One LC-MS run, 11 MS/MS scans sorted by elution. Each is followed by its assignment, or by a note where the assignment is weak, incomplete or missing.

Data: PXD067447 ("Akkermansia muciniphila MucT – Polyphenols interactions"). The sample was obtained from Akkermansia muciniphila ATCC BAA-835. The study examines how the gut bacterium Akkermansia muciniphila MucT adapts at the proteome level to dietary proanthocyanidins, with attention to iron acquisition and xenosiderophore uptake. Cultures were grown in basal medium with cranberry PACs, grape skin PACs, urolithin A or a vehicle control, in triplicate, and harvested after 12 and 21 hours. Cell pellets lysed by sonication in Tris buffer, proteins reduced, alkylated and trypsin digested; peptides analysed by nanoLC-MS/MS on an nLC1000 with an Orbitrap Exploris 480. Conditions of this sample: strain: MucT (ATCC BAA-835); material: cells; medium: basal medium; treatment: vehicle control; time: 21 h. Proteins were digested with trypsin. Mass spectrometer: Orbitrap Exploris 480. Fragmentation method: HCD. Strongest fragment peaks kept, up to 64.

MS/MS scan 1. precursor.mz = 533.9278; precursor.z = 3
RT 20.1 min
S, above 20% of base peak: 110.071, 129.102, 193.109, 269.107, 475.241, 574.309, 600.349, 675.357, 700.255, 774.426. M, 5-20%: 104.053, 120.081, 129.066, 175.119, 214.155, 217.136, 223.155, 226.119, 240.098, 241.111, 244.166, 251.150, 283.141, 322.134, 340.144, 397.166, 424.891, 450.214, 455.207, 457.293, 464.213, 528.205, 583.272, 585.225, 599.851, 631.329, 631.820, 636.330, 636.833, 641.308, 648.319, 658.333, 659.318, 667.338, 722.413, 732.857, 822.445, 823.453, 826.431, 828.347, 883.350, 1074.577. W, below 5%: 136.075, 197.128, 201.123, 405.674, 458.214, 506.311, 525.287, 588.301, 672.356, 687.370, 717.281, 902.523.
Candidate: EQAPEN[Deamidated]AHYITIGR (0.20); QEEGGLYMFRGGVR at M+1 (0.10)
The fragments do not clearly separate these candidates.
Peak assignments for the leading candidate: y(1)+ at 175.119; y(6)+ at 722.413; y(11)++ at 636.330; b(2)-H2O+ at 240.098; imm H at 110.071; imm Y at 136.075

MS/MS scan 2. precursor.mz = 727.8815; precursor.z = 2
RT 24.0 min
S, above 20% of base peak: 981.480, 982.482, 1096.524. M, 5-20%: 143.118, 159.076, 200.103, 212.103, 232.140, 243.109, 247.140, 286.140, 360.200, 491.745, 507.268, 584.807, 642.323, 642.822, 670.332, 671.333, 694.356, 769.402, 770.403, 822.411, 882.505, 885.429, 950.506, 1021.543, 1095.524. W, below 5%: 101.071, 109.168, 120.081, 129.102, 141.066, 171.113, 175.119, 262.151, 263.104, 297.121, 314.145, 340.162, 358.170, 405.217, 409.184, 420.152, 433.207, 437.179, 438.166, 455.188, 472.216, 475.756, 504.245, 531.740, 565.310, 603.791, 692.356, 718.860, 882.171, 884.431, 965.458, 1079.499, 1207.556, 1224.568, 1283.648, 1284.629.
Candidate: AVDFAKQEFSGVR at M+1 (0.99)
Intensity explained: 22%; Cleavages seen: 8 of 12; Species: Akkermansia muciniphila
Peak assignments: y(1)+ at 175.119; y(5)+ at 565.310; y(6)+ at 694.356; y(7)+ at 822.411; y(8)+ at 950.506; y(8)++ at 475.756; y(9)+ at 1021.543; y(10)++ at 584.807; y(11)+ at 1283.648; y(11)++ at 642.323; b(2)+ at 171.113; b(3)+ at 286.140; b(4)+ at 433.207; b(5)+ at 504.245; a(2)+ at 143.118; a(4)+ at 405.217; precursor-NH3++ at 718.860; imm Q at 101.071; imm F at 120.081; y(11)++ isotope at 642.822

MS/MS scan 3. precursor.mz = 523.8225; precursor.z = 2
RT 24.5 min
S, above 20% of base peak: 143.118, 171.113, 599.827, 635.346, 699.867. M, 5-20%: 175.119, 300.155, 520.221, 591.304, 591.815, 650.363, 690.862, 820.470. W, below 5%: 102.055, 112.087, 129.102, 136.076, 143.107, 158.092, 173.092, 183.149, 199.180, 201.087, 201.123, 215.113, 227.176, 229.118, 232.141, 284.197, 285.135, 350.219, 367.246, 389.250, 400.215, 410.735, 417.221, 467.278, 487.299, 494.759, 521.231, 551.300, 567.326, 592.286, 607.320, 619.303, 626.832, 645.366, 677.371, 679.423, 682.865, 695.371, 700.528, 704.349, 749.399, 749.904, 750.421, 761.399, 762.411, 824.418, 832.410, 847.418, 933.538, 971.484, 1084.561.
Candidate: LLGIYSKPR (0.75)
Peak assignments: y(1)+ at 175.119; y(4)+ at 487.299; y(5)+ at 650.363; y(7)+ at 820.470; y(7)++ at 410.735; y(8)++ at 467.278; b(2)+ at 227.176; b(3)+ at 284.197; y(1)-NH3+ at 158.092; a(2)+ at 199.180; imm R-NH3 at 112.087; imm Y at 136.076

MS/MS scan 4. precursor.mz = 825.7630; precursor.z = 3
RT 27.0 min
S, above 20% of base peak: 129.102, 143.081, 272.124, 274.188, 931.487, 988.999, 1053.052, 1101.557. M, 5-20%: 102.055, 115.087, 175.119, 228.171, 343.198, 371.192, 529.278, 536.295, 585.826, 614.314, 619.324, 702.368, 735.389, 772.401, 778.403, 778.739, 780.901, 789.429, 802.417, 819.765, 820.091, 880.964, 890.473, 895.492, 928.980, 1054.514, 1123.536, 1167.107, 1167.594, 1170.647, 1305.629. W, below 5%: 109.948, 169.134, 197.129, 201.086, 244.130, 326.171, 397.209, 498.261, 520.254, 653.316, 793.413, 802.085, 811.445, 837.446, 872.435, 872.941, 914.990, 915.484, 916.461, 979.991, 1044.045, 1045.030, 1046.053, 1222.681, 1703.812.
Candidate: AAEVKDTSLRVPSGC[Propionamide]TGIVMDVR (0.70)
Peak assignments: y(1)+ at 175.119; y(2)+ at 274.188; y(4)+ at 520.254; y(5)+ at 619.324; y(7)+ at 789.429; y(8)+ at 890.473; y(12)+ at 1305.629; y(12)++ at 653.316; y(14)++ at 780.901; y(15)++ at 837.446; y(16)++ at 880.964; y(17)++ at 931.487; y(18)++ at 988.999; y(19)++ at 1053.052; y(20)+++ at 735.389; y(21)++ at 1167.107; y(21)+++ at 778.403; y(22)+++ at 802.085; b(2)+ at 143.081; b(3)+ at 272.124; b(4)+ at 371.192; b(6)+ at 614.314; b(9)+ at 915.484; b(10)++ at 536.295; b(11)+ at 1170.647; b(11)++ at 585.826; b(15)++ at 793.413; b(17)++ at 872.435; b(18)++ at 928.980; b(20)++ at 1044.045; b(21)++ at 1101.557; y(7)-NH3+ at 772.401; y(18)-H2O++ at 979.991; a(2)+ at 115.087; a(3)+ at 244.130; a(4)+ at 343.198; precursor-H2O+++ at 819.765; precursor-NH3+++ at 820.091; int VP-CO at 169.134; int VP at 197.129; int AE at 201.086; int VK at 228.171; imm E at 102.055; y(21)+++ isotope at 778.739; y(22)+++ isotope at 802.417; b(17)++ isotope at 872.941

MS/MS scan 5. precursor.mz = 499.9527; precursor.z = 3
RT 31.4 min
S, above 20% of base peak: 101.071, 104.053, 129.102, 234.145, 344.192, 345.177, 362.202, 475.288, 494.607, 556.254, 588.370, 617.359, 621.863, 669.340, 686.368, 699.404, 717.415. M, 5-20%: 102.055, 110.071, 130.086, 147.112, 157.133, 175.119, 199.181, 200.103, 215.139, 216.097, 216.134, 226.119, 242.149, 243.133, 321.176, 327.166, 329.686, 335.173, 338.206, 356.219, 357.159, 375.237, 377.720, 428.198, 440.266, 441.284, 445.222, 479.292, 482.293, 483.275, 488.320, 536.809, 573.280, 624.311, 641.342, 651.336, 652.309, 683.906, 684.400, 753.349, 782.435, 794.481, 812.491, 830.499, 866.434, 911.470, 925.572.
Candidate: MNKAQLIE[Dehydrated]LIQSK (0.75)
Peak assignments: y(1)+ at 147.112; y(2)+ at 234.145; y(3)+ at 362.202; y(4)+ at 475.288; y(5)+ at 588.370; y(6)+ at 699.404; y(7)+ at 812.491; y(8)+ at 925.572; y(12)++ at 683.906; b(4)+ at 445.222; b(5)+ at 573.280; b(6)+ at 686.368; y(1)-H2O+ at 129.102; y(1)-NH3+ at 130.086; y(2)-H2O+ at 216.134; y(3)-H2O+ at 344.192; y(3)-NH3+ at 345.177; y(7)-H2O+ at 794.481; b(3)-NH3+ at 357.159; b(4)-NH3+ at 428.198; b(5)-NH3+ at 556.254; b(6)-NH3+ at 669.340; b(6)-NH3++ at 335.173; int AQ at 200.103; int QS at 216.097; int QL at 242.149; int LIE[Dehydrated] at 338.206; int KAQL at 441.284; imm Q at 101.071; imm M at 104.053

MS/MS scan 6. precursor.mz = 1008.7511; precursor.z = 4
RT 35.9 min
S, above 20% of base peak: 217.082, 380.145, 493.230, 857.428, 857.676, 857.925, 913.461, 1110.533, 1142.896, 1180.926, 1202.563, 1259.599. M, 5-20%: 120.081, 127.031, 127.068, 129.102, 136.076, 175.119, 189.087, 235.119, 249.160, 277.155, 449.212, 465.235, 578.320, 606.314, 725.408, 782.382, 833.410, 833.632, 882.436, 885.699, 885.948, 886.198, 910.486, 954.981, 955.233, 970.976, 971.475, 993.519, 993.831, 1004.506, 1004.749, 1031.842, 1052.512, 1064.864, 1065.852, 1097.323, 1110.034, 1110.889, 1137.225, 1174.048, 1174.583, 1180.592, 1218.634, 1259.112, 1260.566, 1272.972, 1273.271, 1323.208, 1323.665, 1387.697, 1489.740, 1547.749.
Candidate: SEYILPHVDGYLKLGQDYDC[Propionamide]SDIHLAVNSRPTWR (0.70)
Peak assignments: y(1)+ at 175.119; y(12)++ at 725.408; y(15)++ at 913.461; y(16)++ at 970.976; y(17)++ at 1052.512; y(18)++ at 1110.034; y(19)++ at 1174.048; y(20)++ at 1202.563; y(21)++ at 1259.112; y(22)+++ at 882.436; y(25)++ at 1489.740; y(26)+++ at 1031.842; y(27)+++ at 1064.864; y(28)+++ at 1110.533; y(29)+++ at 1142.896; y(30)+++ at 1180.592; b(2)+ at 217.082; b(3)+ at 380.145; b(4)+ at 493.230; b(5)+ at 606.314; b(12)+ at 1387.697; a(2)+ at 189.087; a(4)+ at 465.235; a(5)+ at 578.320; precursor-NH3++++ at 1004.506; int PH at 235.119; int YI-CO at 249.160; int YI at 277.155; int PHVD at 449.212; imm Y at 136.076; y(16)++ isotope at 971.475; precursor-NH3++++ isotope at 1004.749; y(30)+++ isotope at 1180.926

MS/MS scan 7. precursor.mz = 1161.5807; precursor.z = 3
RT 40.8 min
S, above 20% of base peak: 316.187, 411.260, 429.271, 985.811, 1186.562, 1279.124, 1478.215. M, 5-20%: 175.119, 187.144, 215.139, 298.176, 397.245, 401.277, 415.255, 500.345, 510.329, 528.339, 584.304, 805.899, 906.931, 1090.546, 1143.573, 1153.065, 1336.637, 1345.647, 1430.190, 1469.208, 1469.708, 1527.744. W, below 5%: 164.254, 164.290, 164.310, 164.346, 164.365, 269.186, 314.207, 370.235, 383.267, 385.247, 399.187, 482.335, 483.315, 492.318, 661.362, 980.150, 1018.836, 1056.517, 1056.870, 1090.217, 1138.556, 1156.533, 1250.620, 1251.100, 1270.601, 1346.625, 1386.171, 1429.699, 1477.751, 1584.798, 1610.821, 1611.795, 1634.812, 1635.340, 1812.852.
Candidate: TLTLVPSVDGKPYALDSDGNC[Propionamide]WRVYPFIER (0.65)
Peak assignments: y(1)+ at 175.119; y(5)+ at 661.362; y(12)++ at 805.899; y(14)+ at 1812.852; y(14)++ at 906.931; y(17)++ at 1056.517; y(19)++ at 1186.562; y(20)++ at 1250.620; y(21)++ at 1279.124; y(22)++ at 1336.637; y(23)++ at 1386.171; y(24)++ at 1429.699; y(25)++ at 1478.215; y(26)++ at 1527.744; y(28)++ at 1634.812; y(28)+++ at 1090.217; b(2)+ at 215.139; b(3)+ at 316.187; b(4)+ at 429.271; b(5)+ at 528.339; y(21)-NH3++ at 1270.601; y(25)-H2O++ at 1469.208; y(25)-NH3++ at 1469.708; b(3)-H2O+ at 298.176; b(4)-H2O+ at 411.260; b(5)-H2O+ at 510.329; a(2)+ at 187.144; a(4)+ at 401.277; a(5)+ at 500.345; int TLV at 314.207; int LVPS at 397.245; int PSVD at 399.187; int PSVDGK at 584.304; y(28)+++ isotope at 1090.546; y(24)++ isotope at 1430.190

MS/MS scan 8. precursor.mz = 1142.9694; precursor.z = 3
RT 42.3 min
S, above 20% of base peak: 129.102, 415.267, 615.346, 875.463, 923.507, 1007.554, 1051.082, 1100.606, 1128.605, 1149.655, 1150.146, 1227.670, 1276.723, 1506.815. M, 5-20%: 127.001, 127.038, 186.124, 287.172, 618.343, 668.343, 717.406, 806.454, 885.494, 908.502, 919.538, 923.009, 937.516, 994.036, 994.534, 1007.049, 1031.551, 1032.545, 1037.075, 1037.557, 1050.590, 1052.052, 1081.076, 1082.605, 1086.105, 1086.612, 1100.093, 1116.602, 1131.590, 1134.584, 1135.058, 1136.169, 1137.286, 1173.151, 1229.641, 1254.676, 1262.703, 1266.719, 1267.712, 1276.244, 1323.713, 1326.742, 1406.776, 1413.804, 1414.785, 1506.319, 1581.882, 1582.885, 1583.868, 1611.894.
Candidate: KTGKPFFLYLAFPAPHGN[Deamidated]LVVPGVPYPSGGGLK (0.85)
Intensity explained: 74%; Cleavages seen: 17 of 32; Species: Akkermansia muciniphila
Peak assignments: y(7)+ at 615.346; y(9)+ at 875.463; y(11)+ at 1031.551; y(12)+ at 1128.605; y(13)+ at 1227.670; y(14)+ at 1326.742; y(17)+ at 1611.894; y(19)++ at 923.507; y(21)++ at 1007.554; y(22)++ at 1081.076; y(23)++ at 1116.602; y(24)++ at 1173.151; y(25)++ at 1254.676; y(29)++ at 1506.815; b(3)+ at 287.172; b(4)+ at 415.267; b(7)+ at 806.454; b(8)+ at 919.538; b(9)+ at 1082.605; b(11)+ at 1266.719; b(12)+ at 1413.804; b(14)+ at 1581.882; b(16)++ at 908.502; b(18)++ at 994.534; b(19)++ at 1051.082; b(20)++ at 1100.606; b(21)++ at 1150.146; b(24)++ at 1276.723; b(26)++ at 1406.776; y(1)-H2O+ at 129.102; b(24)-H2O++ at 1267.712; precursor-NH3+++ at 1137.286; int GK at 186.124; int PFFLY at 668.343; b(14)+ isotope at 1582.885

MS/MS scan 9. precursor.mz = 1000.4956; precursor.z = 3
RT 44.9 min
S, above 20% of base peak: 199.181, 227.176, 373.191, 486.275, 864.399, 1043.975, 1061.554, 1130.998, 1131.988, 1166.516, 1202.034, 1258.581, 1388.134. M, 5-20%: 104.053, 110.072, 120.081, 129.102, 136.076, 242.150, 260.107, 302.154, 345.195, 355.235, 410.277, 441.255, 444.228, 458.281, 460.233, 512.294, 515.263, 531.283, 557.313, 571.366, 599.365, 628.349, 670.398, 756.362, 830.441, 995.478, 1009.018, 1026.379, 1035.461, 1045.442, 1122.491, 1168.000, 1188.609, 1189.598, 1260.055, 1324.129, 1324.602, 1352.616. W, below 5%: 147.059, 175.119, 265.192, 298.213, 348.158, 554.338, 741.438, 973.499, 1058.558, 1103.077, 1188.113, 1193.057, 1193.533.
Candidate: EAFYNPYVAAGMGQITEVINPEETRAK at M+1 (0.20); EAFYNPYVAAGMGQITEVIN[Deamidated]PEETRAK (0.10)
A deamidated peptide is hard to tell from a heavier isotope of the unmodified one.
Peak assignments for the leading candidate: y(7)+ at 830.441; b(3)+ at 348.158; y(1)-H2O+ at 129.102; y(4)-NH3+ at 458.281; b(11)-NH3+ at 1166.516; imm M at 104.053; imm F at 120.081; imm Y at 136.076

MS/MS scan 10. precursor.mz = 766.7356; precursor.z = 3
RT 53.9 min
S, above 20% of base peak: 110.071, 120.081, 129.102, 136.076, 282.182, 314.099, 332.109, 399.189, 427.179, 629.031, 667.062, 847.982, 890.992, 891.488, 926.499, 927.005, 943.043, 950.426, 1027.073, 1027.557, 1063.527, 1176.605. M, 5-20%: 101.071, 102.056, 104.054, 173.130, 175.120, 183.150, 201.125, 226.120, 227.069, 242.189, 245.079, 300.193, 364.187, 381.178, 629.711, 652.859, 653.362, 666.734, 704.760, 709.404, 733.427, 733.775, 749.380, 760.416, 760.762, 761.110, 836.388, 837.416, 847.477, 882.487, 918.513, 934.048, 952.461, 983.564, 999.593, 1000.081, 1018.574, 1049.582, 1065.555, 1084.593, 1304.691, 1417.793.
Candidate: EDSLASYILKILNGSEEMRK at M+2 (0.99)
Intensity explained: 51%; Cleavages seen: 11 of 19; Species: Akkermansia muciniphila
Peak assignments: y(7)+ at 836.388; y(8)+ at 950.426; y(9)+ at 1063.527; y(10)+ at 1176.605; y(11)+ at 1304.691; y(11)++ at 652.859; y(12)+ at 1417.793; y(12)++ at 709.404; y(14)++ at 847.477; y(15)++ at 890.992; y(16)++ at 926.499; b(2)+ at 245.079; b(3)+ at 332.109; y(1)-H2O+ at 129.102; y(6)-H2O++ at 381.178; y(15)-NH3++ at 882.487; b(2)-H2O+ at 227.069; b(3)-H2O+ at 314.099; b(4)-H2O+ at 427.179; a(1)+ at 102.056; int SYI at 364.187; imm M at 104.054; imm Y at 136.076; y(11)++ isotope at 653.362; y(14)++ isotope at 847.982; y(15)++ isotope at 891.488; y(16)++ isotope at 927.005

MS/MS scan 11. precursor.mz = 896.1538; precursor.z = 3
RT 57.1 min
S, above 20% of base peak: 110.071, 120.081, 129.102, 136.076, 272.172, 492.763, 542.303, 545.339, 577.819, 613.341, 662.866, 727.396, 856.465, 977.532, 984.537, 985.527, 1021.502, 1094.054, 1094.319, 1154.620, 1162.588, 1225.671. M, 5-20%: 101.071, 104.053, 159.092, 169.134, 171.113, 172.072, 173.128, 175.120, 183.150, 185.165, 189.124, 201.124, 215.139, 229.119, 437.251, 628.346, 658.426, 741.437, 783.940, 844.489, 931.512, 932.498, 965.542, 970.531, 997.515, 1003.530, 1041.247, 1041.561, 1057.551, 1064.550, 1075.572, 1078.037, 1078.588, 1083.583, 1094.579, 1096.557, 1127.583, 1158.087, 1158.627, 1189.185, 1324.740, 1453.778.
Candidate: NFRPIIDQVAAVEILNTWLDSTLG at M+1 (0.75); NFRPIIDQVAAVEILN[Deamidated]TWLDSTLG (0.10)
A deamidated peptide is hard to tell from a heavier isotope of the unmodified one.
Species: Akkermansia muciniphila
Peak assignments for the leading candidate: y(2)+ at 189.124; b(5)+ at 628.346; b(6)+ at 741.437; b(7)+ at 856.465; b(8)+ at 984.537; b(8)++ at 492.763; b(9)+ at 1083.583; b(9)++ at 542.303; b(10)+ at 1154.620; b(10)++ at 577.819; b(11)+ at 1225.671; b(11)++ at 613.341; b(12)+ at 1324.740; b(12)++ at 662.866; b(13)+ at 1453.778; b(13)++ at 727.396; b(14)++ at 783.940; y(2)-H2O+ at 171.113; imm Q at 101.071; imm F at 120.081; imm W at 159.092